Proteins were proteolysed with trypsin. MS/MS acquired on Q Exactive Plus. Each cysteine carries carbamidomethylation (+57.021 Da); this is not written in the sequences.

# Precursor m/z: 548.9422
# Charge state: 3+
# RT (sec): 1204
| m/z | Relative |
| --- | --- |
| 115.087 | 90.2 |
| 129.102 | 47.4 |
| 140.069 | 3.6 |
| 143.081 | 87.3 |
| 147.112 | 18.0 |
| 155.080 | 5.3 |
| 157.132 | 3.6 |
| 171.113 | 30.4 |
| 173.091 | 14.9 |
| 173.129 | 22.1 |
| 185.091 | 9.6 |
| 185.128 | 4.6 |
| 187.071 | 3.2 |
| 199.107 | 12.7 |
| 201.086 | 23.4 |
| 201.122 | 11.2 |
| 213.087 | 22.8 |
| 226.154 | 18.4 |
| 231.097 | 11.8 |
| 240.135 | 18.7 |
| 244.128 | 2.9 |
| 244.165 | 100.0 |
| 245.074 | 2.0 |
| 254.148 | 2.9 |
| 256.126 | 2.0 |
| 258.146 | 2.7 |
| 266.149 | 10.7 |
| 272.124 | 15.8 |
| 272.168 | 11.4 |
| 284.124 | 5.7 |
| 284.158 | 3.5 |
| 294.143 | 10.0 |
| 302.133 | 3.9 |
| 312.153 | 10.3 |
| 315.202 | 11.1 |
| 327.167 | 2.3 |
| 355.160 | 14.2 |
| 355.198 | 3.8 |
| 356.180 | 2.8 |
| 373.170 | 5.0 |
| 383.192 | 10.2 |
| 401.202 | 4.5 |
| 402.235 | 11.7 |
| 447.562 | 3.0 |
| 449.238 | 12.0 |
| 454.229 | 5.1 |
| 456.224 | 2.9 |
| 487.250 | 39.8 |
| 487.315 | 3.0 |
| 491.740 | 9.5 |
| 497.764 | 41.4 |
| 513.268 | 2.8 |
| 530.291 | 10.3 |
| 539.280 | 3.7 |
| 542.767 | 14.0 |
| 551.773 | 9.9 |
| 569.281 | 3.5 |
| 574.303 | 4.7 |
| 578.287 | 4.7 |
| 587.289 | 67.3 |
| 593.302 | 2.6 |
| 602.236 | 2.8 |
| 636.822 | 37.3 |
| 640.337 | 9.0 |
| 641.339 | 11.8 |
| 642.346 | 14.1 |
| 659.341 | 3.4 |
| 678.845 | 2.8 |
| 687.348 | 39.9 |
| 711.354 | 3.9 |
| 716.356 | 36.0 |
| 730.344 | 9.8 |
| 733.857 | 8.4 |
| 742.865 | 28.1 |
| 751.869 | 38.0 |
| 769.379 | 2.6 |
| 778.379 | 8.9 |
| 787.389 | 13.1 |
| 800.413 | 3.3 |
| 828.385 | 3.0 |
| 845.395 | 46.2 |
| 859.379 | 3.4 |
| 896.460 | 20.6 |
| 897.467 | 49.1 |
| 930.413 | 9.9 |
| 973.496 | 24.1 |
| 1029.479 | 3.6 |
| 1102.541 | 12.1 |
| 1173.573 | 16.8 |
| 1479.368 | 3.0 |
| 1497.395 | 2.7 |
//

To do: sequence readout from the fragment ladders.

For the precursor at m/z 548.9422 in charge state 3+, the neutral mass is 1643.805 Da.

Start at 19.018 (water plus a proton) and follow the y series from the C-terminus:
y1 147.112: +128.094 = K
y2 244.165: +97.053 = P
y3 315.202: +71.037 = A
y4 402.235: +87.033 = S
y5 530.291: +128.056 = Q
y6 659.341: +129.050 = E
y7 716.356: +57.015 = G
y8 845.395: +129.039 = E
y9 973.496: +128.101 = K
y10 1102.541: +129.045 = E
y11 1173.573: +71.032 = A
Gap between the last y ion and the whole peptide (MH+): 471.24 = unidentified residues

From a start of one proton (1.007), the b ions read from the N-terminal end:
b2 143.081: +142.074 = a gap consistent with A + A
b3 272.124: +129.043 = E
b4 373.170: +101.046 = T
b(n) 800.413: +427.243 = unidentified residues

Across the two ladders, b 373.170 to the complement of y 1173.573: 99.08 = V

From these steps alone: {142.074}ETVAEKEGEQSAPK.

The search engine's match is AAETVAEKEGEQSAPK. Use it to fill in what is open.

142.074 Da is AA, whose residues add up to 142.074.
The whole peptide comes to 1643.800 Da, against 1643.805 measured.

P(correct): 99%
Marked peaks:
- y2, 244.165
- a2, 115.087
- b2, 143.081
- y11++, 587.289
- y1-H2O, 129.102
- y8, 845.395
- y13++, 687.348
- y9++, 487.250
- y14++, 751.869
- y12++, 636.822
- y7, 716.356
- int(VA), 171.113
- y14-H2O++, 742.865
- y9, 973.496
- int(AE), 201.086
- int(ET-H2O), 213.087
- int(TV-CO), 173.129
- int(EK-H2O), 240.135
- y2-H2O, 226.154
- y1, 147.112
- y11, 1173.573
- b3, 272.124
- int(AE-CO), 173.091
- b4-H2O, 355.160
- y10-H2O++, 542.767
- y15++, 787.389
- y10, 1102.541
- int(ET), 231.097
- y4, 402.235
- int(TV), 201.122
- y3, 315.202
- y5, 530.291
- y10++, 551.773
- y15-H2O++, 778.379
- int(AET-H2O), 284.124
- b5-H2O, 454.229
- b4, 373.170
- y11-H2O++, 578.287
- int(AETV), 401.202
- int(AET), 302.133
- y6, 659.341
- b8, 800.413
- int(EG), 187.071
- a3, 244.128
- b9-H2O++, 456.224
- y5-NH3, 513.268
- int(EK), 258.146
- int(SAP), 256.126